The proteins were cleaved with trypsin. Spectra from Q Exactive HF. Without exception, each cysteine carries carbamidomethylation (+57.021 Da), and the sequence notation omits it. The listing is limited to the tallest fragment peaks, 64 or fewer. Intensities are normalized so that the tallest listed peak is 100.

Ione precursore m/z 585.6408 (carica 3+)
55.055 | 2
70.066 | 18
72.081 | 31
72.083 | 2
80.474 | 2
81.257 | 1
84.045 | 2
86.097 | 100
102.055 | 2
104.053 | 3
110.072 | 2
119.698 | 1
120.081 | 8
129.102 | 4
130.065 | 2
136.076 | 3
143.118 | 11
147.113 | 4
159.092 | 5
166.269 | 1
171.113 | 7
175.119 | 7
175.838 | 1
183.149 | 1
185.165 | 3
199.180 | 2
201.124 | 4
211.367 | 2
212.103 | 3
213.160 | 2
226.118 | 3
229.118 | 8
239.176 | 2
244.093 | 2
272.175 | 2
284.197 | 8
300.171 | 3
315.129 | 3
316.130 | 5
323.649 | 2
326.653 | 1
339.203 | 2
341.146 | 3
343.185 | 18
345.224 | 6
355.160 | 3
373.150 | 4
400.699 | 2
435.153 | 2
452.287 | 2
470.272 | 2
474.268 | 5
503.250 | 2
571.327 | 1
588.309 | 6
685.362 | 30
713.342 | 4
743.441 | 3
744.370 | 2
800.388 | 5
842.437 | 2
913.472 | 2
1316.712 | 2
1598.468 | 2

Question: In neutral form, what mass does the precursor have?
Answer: 1753.901 Da, obtained as 3 × (m/z − 1.00728).

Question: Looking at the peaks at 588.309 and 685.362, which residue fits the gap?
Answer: gap=97.053; residue=proline (P); residue mass=97.053

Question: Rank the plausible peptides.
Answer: GLIWEGSVLDPNEGIR
Reliability: confident, 99%

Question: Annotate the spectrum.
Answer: 175.12 y(1), 345.22 y(3), 474.27 y(4), 588.31 y(5), 685.36 y(6), 343.19 y(6)^2+, 800.39 y(7), 400.70 y(7)^2+, 913.47 y(8), 171.11 b(2), 284.20 b(3), 470.27 b(4), 842.44 b(8), 143.12 a(2), 185.17 internal VL-28, 201.12 internal LD-28, 212.10 internal PN, 213.16 internal VL, 229.12 internal LD, 244.09 internal NE, 272.18 internal IW-28, 300.17 internal IW, 316.13 internal WE, 341.15 internal PNE, 373.15 internal WEG, 70.07 P immonium, 72.08 V immonium, 84.05 E-18 immonium, 86.10 L/I immonium, 102.06 E immonium, 159.09 W immonium

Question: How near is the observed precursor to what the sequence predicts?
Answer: Referenced to the computed m/z of 585.6406, the error is +0.4 ppm.

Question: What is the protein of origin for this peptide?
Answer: Citrate synthase (CNAG_00061, J9VHV5), residues 77 to 92.